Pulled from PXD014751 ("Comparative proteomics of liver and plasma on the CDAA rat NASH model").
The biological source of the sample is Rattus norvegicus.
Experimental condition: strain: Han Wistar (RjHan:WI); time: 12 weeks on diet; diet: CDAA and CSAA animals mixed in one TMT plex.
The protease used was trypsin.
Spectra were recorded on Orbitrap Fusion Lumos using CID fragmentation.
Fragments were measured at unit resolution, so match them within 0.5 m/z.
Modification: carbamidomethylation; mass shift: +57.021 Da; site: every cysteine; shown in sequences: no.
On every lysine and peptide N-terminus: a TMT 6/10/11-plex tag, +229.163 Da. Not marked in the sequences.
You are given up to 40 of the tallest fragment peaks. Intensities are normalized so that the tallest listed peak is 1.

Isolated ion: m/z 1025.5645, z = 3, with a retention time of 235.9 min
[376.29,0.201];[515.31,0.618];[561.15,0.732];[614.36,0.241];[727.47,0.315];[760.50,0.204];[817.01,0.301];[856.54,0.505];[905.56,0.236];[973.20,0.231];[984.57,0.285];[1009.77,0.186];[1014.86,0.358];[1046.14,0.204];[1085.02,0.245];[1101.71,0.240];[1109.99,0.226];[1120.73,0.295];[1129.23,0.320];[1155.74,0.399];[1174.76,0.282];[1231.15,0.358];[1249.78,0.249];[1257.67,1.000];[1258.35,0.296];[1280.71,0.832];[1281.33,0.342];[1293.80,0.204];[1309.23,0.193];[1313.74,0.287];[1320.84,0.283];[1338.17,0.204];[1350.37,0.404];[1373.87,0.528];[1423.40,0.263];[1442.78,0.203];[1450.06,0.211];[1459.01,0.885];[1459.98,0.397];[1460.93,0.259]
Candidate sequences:
1. VADVLEQSLEELAQAESKDQGK: near certain, 99%
Mods: only the fixed ones
Elemental formula: C124[13C]12H227N30[15N]3O46
Calculated mass: 3073.6752 Da
Precursor mass error: -1.1 ppm
Backbone bonds with an ion: 15 of 21
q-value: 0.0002
Observed mass: 3073.672 Da
Order taken from the database: S8-E10, A13-Q14, S17-D19, Q20-G21
Peak identities: y1+ = 376.29; b3+ = 515.31; b4+ = 614.36; b5+ = 727.47; y10++ = 760.50; y11++ = 817.01; b6+ = 856.54; b7+ = 984.57; y15++ = 1046.14; y16++ = 1109.99; y6+ = 1120.73; y17++ = 1174.76; y18++ = 1231.15; y7+ = 1249.78; b19++ = 1257.67; y19++ = 1280.71; b10+ = 1313.74; y8+ = 1320.84; y20++ = 1338.17; b21++ = 1350.37; y21++ = 1373.87; b11+ = 1442.78